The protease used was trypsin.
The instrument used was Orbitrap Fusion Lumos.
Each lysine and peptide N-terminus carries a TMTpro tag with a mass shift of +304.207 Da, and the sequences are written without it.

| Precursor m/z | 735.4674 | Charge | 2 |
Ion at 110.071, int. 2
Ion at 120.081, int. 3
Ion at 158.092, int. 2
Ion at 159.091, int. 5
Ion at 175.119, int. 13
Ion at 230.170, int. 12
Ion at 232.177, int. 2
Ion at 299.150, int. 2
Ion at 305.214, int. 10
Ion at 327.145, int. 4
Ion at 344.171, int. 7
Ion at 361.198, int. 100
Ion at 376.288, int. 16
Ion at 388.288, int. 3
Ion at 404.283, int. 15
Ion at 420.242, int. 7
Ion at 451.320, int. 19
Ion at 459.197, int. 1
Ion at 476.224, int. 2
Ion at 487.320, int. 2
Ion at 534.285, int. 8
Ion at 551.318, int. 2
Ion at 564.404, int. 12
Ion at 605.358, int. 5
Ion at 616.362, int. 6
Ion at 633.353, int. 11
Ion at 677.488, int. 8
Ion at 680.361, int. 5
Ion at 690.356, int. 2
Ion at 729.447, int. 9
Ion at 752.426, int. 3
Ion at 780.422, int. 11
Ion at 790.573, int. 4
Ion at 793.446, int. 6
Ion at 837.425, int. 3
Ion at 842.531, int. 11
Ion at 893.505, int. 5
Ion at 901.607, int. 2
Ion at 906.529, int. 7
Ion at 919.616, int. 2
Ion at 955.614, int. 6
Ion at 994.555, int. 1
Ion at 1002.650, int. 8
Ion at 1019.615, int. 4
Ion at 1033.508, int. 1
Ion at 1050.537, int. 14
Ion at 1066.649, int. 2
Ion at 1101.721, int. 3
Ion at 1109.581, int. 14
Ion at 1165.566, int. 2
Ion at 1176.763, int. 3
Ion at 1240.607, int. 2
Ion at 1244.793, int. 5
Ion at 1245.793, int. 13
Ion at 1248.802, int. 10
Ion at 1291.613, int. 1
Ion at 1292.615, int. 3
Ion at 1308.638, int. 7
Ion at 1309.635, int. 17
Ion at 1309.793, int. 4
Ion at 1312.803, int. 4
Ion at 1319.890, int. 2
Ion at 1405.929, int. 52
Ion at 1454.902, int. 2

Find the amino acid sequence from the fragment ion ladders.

Precursor (2+) at m/z 735.4674: neutral mass 1468.920 Da.

y ladder, read from the C-terminal end, beginning with water plus a proton (19.018):
y1 451.320: +432.302 = K(+304.21)
y2 564.404: +113.084 = L/I
y3 677.488: +113.084 = L/I
y4 790.573: +113.085 = L/I
y5 919.616: +129.043 = E
y6 1066.649: +147.033 = M(+15.99)
Last y -> MH+ (whole peptide): 403.28 = V with the terminal +304.21

b series | from N-terminus | start H+ (1.007):
b1 404.283: +403.276 = V with the terminal +304.21
b2 551.318: +147.035 = M(+15.99)
b3 680.361: +129.043 = E
b4 793.446: +113.085 = L/I
b5 906.529: +113.083 = L/I
b6 1019.615: +113.086 = L/I
Interval from the last b ion to the full peptide (MH+ less H2O): 432.30 = K(+304.21)

The matched peptide reads VM[Oxidation]ELLLK and has a calculated mass of 1468.918 Da. The steps do not tell L from I, so the letters chosen there are not shown by the ladders.

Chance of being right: 95%
Assigned peaks: 451.320 is y1 +K | 564.404 is y2 +L | 677.488 is y3 +L | 790.573 is y4 +L | 919.616 is y5 +E | 1066.649 is y6 +M[Oxidation] | 404.283 is b1 +V | 551.318 is b2 +M[Oxidation] | 680.361 is b3 +E | 793.446 is b4 +L | 906.529 is b5 +L | 1019.615 is b6 +L | 901.607 is y5-H2O | 1002.650 is y6-CH4SO | 487.320 is b2-CH4SO | 616.362 is b3-CH4SO | 729.447 is b4-CH4SO | 842.531 is b5-CH4SO | 955.614 is b6-CH4SO | 376.288 is a1 | 305.214 is cleaved tag